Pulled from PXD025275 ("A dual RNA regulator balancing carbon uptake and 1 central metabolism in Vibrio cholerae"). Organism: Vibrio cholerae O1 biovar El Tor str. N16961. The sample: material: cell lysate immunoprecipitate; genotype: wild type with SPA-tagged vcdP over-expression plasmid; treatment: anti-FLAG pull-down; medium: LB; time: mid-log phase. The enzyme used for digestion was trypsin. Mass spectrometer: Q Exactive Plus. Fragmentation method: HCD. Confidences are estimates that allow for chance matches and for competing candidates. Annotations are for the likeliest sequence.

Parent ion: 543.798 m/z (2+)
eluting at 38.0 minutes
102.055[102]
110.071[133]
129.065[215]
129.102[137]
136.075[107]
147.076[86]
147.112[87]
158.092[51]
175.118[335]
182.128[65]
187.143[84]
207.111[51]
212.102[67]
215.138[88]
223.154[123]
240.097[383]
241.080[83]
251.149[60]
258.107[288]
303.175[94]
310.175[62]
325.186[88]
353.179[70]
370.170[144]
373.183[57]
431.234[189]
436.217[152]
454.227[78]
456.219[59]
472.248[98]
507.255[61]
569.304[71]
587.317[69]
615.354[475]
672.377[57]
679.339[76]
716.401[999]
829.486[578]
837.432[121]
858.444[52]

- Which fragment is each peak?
  175.118 [y1], 303.175 [y2], 431.234 [y3], 615.354 [y5], 716.401 [y6], 829.486 [y7], 258.107 [b2], 158.092 [y1-NH3], 240.097 [b2-H2O], 241.080 [b2-NH3], 353.179 [b3-H2O], 454.227 [b4-H2O], 102.055 [a1], 187.143 [internal IT-CO], 215.138 [internal IT]

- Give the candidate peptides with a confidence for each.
  EQITALQQR, 0.99

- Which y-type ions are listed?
  y1, y2, y3, y5, y6 and y7.

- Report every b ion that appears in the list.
  b2.